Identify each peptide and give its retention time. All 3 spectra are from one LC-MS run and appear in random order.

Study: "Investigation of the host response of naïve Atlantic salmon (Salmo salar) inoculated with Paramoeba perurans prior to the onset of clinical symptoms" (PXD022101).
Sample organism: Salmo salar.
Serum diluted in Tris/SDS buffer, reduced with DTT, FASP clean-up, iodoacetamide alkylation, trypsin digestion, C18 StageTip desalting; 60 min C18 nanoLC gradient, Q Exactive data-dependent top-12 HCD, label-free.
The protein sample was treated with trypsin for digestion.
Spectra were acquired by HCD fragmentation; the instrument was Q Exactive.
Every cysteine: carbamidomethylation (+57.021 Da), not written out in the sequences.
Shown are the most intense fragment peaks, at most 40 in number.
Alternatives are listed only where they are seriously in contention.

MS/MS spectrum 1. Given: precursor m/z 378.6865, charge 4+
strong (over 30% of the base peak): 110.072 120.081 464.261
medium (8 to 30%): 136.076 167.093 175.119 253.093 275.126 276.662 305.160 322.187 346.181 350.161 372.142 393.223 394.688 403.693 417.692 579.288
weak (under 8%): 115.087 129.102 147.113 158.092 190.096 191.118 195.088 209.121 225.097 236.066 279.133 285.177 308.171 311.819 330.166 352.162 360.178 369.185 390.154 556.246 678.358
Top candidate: DHHHLGHVDAAFR
Confidence: 99%
Peak annotations: y1 (175.119) | y2 (322.187) | y3 (393.223) | y4 (464.261) | y5 (579.288) | y6 (678.358) | b2 (253.093) | b3 (390.154) | b7(2+) (417.692) | b8(3+) (311.819) | b9(3+) (350.161) | y1-NH3 (158.092) | y2-NH3 (305.160) | b3-H2O (372.142) | a2 (225.097) | internal-GH-CO (167.093) | internal-GH (195.088) | internal-HH (275.126) | internal-HLG (308.171) | internal-HVD (352.162) | Imm-H (110.072) | Imm-F (120.081)
RT: 14.6 min

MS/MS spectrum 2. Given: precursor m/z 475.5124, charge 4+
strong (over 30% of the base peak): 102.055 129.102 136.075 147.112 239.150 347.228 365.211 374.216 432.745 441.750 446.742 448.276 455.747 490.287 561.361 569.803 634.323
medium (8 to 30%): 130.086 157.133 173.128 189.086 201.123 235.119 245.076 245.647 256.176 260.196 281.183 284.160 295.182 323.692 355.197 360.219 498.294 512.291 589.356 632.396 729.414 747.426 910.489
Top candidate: VRPHVGTYLDEAITSIK
Confidence: 99%
Peak annotations: y1 (147.112) | y2 (260.196) | y3 (347.228) | y4 (448.276) | y5 (561.361) | y5(2+) (281.183) | y6 (632.396) | b2 (256.176) | b4 (490.287) | b4(2+) (245.647) | b5 (589.356) | b5(2+) (295.182) | b6(2+) (323.692) | b7 (747.426) | b7(2+) (374.216) | b8 (910.489) | b8(2+) (455.747) | b9(2+) (512.291) | b10(2+) (569.803) | b11(2+) (634.323) | y1-H2O (129.102) | y1-NH3 (130.086) | b2-NH3 (239.150) | b7-H2O (729.414) | b7-H2O(2+) (365.211) | b8-H2O(2+) (446.742) | internal-SI-CO (173.128) | internal-TS (189.086) | internal-SI (201.123) | internal-PH (235.119) | internal-DE (245.076) | Imm-E (102.055) | Imm-Y (136.075)
RT: 35.4 min

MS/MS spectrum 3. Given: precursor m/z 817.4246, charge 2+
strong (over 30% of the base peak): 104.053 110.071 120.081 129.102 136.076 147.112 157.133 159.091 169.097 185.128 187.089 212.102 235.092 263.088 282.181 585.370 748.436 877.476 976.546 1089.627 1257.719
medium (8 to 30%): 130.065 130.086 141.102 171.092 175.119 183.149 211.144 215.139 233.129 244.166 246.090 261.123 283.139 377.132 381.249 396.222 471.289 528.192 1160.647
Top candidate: MMNPALVEYPISLR
Confidence: 99%
Peak annotations: y1 (175.119) | y5 (585.370) | y6 (748.436) | y7 (877.476) | y8 (976.546) | y9 (1089.627) | y11 (1257.719) | b2 (263.088) | b3 (377.132) | y4-NH3 (471.289) | b5-NH3 (528.192) | a2 (235.092) | internal-PA-CO (141.102) | internal-AL-CO (157.133) | internal-PA (169.097) | internal-PI-CO (183.149) | internal-AL (185.128) | internal-PI (211.144) | internal-NP (212.102) | internal-YP-CO (233.129) | internal-MN (246.090) | internal-YP (261.123) | internal-PAL (282.181) | internal-NPA (283.139) | internal-PALV (381.249) | internal-NPAL (396.222) | Imm-M (104.053) | Imm-Y (136.076)
RT: 45.4 min